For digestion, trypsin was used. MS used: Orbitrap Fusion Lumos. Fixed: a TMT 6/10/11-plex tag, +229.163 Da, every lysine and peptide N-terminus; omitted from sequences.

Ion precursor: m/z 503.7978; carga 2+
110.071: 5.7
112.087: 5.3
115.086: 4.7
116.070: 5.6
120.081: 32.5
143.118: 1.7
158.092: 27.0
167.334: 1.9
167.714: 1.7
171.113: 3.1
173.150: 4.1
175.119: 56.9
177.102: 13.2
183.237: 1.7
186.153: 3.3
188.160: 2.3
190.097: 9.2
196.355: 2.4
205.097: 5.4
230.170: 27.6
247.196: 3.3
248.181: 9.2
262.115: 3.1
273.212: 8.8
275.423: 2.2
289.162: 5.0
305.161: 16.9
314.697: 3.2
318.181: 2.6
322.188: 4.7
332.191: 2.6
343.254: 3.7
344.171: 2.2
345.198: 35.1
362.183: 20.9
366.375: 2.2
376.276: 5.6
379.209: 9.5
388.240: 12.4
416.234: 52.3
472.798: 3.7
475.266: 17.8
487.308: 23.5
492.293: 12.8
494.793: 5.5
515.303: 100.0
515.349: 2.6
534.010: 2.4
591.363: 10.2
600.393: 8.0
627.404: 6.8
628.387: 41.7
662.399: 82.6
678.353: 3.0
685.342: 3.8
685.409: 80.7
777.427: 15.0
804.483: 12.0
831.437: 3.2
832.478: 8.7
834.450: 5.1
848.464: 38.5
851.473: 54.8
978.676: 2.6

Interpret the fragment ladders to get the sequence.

The precursor at m/z 503.7978 with charge 2+ has a neutral mass of 1005.581 Da.

y ladder, starting at 19.018 for water plus a proton, read from the C-terminus:
y1 175.119: +156.101 = R
y2 322.188: +147.069 = F
y3 379.209: +57.021 = G
y4 492.293: +113.084 = L/I
y5 591.363: +99.070 = V
y6 662.399: +71.036 = A
Last y ion to whole peptide (MH+): 344.19 = D with the terminal +229.16

Reading from the N-terminal end, the b series starts at a proton (1.007):
b1 345.198: +344.191 = D with the terminal +229.16
b2 416.234: +71.036 = A
b3 515.303: +99.069 = V
b4 628.387: +113.084 = L/I
b5 685.409: +57.022 = G
b6 832.478: +147.069 = F
Final b -> MH+ less water: 156.10 = R

The peptide in the match is DAVLGFR, at 1005.581 Da by calculation. Note that the steps do not separate L from I.

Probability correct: 99%
Annotation: y1 +R = 175.119; y2 +F = 322.188; y3 +G = 379.209; y4 +L = 492.293; y5 +V = 591.363; y6 +A = 662.399; b1 +D = 345.198; b2 +A = 416.234; b3 +V = 515.303; b4 +L = 628.387; b5 +G = 685.409; b6 +F = 832.478; y1-NH3 = 158.092; y2-NH3 = 305.161; y3-NH3 = 362.183; y4-NH3 = 475.266; a2 = 388.240; a3 = 487.308; a4 = 600.393; a6 = 804.483; precursor-H2O 2+ = 494.793; internal AV-CO = 143.118; internal AV = 171.113; internal GF-CO = 177.102; internal GF = 205.097; internal LGF = 318.181; Imm-R-NH3 = 112.087; Imm-F = 120.081; tag ion = 230.170